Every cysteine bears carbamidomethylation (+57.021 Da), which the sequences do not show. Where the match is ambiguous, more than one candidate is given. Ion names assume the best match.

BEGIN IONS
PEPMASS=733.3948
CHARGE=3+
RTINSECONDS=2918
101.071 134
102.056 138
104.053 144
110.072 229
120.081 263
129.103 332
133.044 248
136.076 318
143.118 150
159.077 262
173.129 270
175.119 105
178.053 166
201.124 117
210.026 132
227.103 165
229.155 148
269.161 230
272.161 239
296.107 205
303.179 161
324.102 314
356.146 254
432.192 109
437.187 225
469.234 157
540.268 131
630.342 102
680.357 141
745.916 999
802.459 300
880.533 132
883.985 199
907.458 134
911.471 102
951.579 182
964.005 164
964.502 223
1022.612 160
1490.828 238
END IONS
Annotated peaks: y2 +HL at 269.161; y7 at 880.533; y9 +AA at 1022.612; y13 at 1490.828; y13^2+ at 745.916; y14^2+ +L at 802.459; y15^2+ +Y at 883.985; y16^2+ +C at 964.005; b2 +TG at 159.077; b3 +L at 272.161; b4 +C at 432.192; PE internal at 227.103; CY-CO internal at 296.107; CY internal at 324.102; PEE internal at 356.146; LCY internal at 437.187; LPEE internal at 469.234; PEELA internal at 540.268; immonium Q at 101.071; immonium E at 102.056; immonium H at 110.072; immonium C(cam) at 133.044; immonium Y at 136.076; y16^2+ iso1 at 964.502
Peptide: TGLCYLPEELAALQKLEHL
Confidence in the match: high
Precursor error: +7.9 ppm; Protein match: Protein flightless-1 homolog (FLII, Q13045); Position in protein: 43-61; Organism: Homo sapiens; Measured neutral mass: 2197.163 Da

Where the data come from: The sample under study is from Homo sapiens. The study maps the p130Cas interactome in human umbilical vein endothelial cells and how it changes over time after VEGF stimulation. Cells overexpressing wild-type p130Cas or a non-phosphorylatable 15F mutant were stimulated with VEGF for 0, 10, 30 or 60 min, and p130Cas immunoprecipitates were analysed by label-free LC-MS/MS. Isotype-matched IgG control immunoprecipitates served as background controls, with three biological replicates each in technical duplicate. Sample conditions: strain: HUVEC; material: endothelial cell lysate immunoprecipitate; treatment: VEGF; time: 60 min; method: nanoLC-MS/MS Q Exactive, label-free DDA. Fragmentation technique: HCD.